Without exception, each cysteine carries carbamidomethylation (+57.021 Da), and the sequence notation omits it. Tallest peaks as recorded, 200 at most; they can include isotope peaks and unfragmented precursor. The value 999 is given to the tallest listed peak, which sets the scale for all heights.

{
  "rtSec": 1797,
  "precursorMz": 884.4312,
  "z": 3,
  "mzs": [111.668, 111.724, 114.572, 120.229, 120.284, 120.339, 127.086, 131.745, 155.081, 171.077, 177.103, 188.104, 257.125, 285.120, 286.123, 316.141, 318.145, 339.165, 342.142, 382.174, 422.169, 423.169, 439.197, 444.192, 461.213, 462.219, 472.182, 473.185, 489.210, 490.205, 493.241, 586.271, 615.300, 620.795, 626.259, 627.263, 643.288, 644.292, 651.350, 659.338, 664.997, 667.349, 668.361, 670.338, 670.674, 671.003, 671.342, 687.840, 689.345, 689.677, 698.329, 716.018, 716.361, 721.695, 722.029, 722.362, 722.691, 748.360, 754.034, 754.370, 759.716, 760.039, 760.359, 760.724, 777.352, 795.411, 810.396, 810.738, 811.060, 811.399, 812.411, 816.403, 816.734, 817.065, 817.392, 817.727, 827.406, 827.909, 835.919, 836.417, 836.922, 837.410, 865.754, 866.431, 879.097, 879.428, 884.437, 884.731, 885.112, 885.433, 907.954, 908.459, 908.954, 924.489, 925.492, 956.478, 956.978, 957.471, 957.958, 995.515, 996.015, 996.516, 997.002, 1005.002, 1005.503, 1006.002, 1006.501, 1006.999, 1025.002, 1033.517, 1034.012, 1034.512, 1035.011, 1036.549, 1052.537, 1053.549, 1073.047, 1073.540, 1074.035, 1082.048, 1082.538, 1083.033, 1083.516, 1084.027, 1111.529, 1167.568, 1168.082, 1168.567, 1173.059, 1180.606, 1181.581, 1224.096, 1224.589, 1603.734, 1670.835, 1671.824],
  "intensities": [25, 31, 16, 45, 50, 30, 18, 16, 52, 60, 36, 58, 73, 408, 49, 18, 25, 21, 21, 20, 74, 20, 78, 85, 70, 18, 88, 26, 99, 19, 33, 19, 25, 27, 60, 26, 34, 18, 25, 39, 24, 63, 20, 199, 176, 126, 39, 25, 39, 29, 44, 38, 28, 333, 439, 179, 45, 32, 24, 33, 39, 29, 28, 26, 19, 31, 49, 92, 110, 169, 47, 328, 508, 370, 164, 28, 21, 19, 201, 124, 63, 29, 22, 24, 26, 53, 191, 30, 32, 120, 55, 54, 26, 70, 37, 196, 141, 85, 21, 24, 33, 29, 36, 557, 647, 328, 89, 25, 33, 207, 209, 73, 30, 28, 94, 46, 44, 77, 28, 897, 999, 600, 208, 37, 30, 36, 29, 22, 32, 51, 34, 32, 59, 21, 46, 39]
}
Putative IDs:
#1 GFP[Oxidation]GNPGPPGSPGAAGHQGAIGSP[Oxidation]GPAGPR, probability 65%
Measured neutral mass: 2650.272 Da
Fragment matches:
* 127.086 = internal-PG-CO
* 155.081 = internal-PG
* 171.077 = internal-P[Oxidation]G
* 177.103 = a2
* 257.125 = internal-QGA
* 285.120 = internal-P[Oxidation]GN
* 286.123 = internal-P[Oxidation]GN 13C
* 318.145 = b3
* 339.165 = internal-PPGS
* 382.174 = internal-P[Oxidation]GNP
* 439.197 = internal-P[Oxidation]GNPG
* 461.213 = a5
* 462.219 = a5 13C
* 472.182 = b5-NH3
* 473.185 = b5-NH3 13C
* 489.210 = b5
* 493.241 = internal-PGPPGS
* 586.271 = b6
* 626.259 = b7-NH3
* 627.263 = b7-NH3 13C
* 643.288 = b7
* 644.292 = b7 13C
* 659.338 = y14++
* 667.349 = y7
* 687.840 = y15++
* 816.403 = y28+++
* 816.734 = y28+++ 13C
* 817.065 = y28+++ 13C2
* 827.406 = y19-NH3++
* 827.909 = y19-NH3++ 13C
* 835.919 = y19++
* 836.417 = y19++ 13C
* 836.922 = y19++ 13C2
* 879.428 = y20++
* 907.954 = y21++
* 908.459 = y21++ 13C
* 908.954 = y21++ 13C2
* 924.489 = y10
* 925.492 = y10 13C
* 956.478 = y22++
* 956.978 = y22++ 13C
* 995.515 = y11
* 996.015 = y23-H2O++
* 996.516 = y23-H2O++ 13C
* 1005.002 = y23++
* 1005.503 = y23++ 13C
* 1006.002 = y23++ 13C2
* 1006.501 = y23++ 13C3
* 1025.002 = y24-NH3++
* 1033.517 = y24++
* 1034.012 = y24++ 13C
* 1034.512 = y24++ 13C2
* 1035.011 = y24++ 13C3
* 1052.537 = y12
* 1053.549 = y12 13C
* 1073.047 = y25-H2O++
* 1073.540 = y25-NH3++
* 1074.035 = y25-NH3++ 13C
* 1082.048 = y25++
* 1167.568 = y27++
* 1180.606 = y13
* 1224.096 = y28++
* 1224.589 = y28++ 13C
* 1670.835 = y19
* 1671.824 = y19 13C

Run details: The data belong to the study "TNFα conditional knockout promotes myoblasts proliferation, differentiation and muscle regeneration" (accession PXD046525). Species sampled: Mus musculus. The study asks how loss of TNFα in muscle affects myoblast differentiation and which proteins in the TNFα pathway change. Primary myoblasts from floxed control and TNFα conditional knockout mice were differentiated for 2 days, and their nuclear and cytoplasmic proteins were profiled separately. Sample details: material: primary myoblasts; genotype: floxed control (Tnf flox); time: 2 days differentiation; extract: nuclear protein fraction. Digestion of the proteins employed trypsin. MS/MS on Orbitrap Exploris 480, fragmentation by HCD.